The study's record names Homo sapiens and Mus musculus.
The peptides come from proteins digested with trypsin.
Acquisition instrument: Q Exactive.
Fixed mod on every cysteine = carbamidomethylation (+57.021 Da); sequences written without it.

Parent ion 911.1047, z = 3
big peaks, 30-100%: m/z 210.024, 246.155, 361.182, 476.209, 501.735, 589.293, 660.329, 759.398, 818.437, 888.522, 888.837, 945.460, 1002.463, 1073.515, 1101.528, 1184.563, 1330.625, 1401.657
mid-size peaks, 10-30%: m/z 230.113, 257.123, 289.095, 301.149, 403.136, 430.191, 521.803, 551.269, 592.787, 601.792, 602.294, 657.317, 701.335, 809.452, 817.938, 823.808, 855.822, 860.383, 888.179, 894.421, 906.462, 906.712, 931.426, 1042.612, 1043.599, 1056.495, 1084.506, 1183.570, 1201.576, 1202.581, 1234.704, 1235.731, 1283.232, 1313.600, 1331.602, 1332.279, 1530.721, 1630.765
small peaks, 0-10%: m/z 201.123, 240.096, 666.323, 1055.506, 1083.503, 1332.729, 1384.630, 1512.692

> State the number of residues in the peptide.
The peptide is 25 residues long.

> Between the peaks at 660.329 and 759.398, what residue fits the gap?
Gap: 99.069 | Match: valine (V) | Residue mass: 99.068

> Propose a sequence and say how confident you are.
CQNSKLEAAVTQAEQQGEVALN(+0.98)DAR
Confidence: 0.99

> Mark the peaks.
201.123 [int VT], 230.113 [int TQ], 246.155 [y2], 257.123 [int QQ], 289.095 [b2], 301.149 [int TQA], 361.182 [y3], 403.136 [b3], 430.191 [int TQAE], 476.209 [y4], 501.735 [b9++], 551.269 [b10++], 589.293 [y5], 592.787 [b11-H2O++], 601.792 [b11++], 602.294 [b11++ M+1], 657.317 [b12-NH3++], 660.329 [y6], 701.335 [b13++], 759.398 [y7], 860.383 [b7], 931.426 [b8], 945.460 [y9], 1002.463 [b9], 1055.506 [y10-H2O], 1056.495 [y10-NH3], 1073.515 [y10], 1084.506 [b10-NH3], 1101.528 [b10], 1183.570 [y11-H2O], 1184.563 [b11-H2O], 1201.576 [y11], 1202.581 [b11], 1313.600 [b12-NH3], 1330.625 [b12], 1384.630 [b13-NH3], 1401.657 [b13], 1512.692 [b14-H2O], 1530.721 [b14], 1630.765 [y15]

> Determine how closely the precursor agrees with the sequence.
Calculation gives m/z 911.1032, hence an error of +1.6 ppm.

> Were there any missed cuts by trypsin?
Yes, 1: after K5.

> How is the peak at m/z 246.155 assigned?
m/z 246.155, ion y2, the last 2 residues (AR), charge 1+.

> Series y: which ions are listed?
y2, y3, y4, y5, y6, y7, y9, y10, y11 and y15.